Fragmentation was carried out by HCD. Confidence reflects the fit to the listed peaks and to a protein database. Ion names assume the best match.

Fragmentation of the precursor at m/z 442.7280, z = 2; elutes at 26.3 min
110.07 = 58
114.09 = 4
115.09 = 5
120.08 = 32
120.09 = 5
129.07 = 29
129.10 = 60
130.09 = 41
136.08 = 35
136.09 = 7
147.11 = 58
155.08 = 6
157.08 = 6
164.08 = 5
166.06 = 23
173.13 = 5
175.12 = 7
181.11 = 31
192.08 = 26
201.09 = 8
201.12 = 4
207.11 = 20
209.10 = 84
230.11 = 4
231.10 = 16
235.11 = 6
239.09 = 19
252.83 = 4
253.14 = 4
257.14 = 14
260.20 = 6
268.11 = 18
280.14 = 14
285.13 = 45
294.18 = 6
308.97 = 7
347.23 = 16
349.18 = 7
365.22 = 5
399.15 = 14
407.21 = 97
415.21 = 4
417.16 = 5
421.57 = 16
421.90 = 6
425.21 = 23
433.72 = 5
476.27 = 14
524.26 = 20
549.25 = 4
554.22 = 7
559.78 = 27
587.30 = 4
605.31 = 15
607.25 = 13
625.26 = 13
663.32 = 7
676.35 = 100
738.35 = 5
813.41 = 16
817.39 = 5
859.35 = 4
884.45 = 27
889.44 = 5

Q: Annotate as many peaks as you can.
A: 147.11 -> y1 +K | 260.20 -> y2 +I | 347.23 -> y3 +S | 476.27 -> y4 +E | 605.31 -> y5 +E | 676.35 -> y6 +A | 813.41 -> y7 +H | 407.21 -> y7++ | 209.10 -> b2 +AH | 280.14 -> b3 +A | 625.26 -> b6 +EES | 738.35 -> b7 +I | 129.10 -> y1-H2O | 130.09 -> y1-NH3 | 587.30 -> y5-H2O | 607.25 -> b6-H2O | 181.11 -> a2 | 433.72 -> parent-H2O++ | 884.45 -> parent | 173.13 -> int SI-CO | 201.09 -> int AE | 201.12 -> int SI | 417.16 -> int AEES | 110.07 -> imm. H

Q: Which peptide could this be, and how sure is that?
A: AHAEESIK
Estimated probability: 99%
Alternatives: none

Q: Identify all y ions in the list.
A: y1, y2, y3, y4, y5, y6 and y7.

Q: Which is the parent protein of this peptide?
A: 2-hydroxyacyl-CoA lyase 1 (HACL1, Q9UJ83), residues 227 to 234.

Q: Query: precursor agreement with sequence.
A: The calculated m/z is 442.7272, so the error is +1.7 ppm.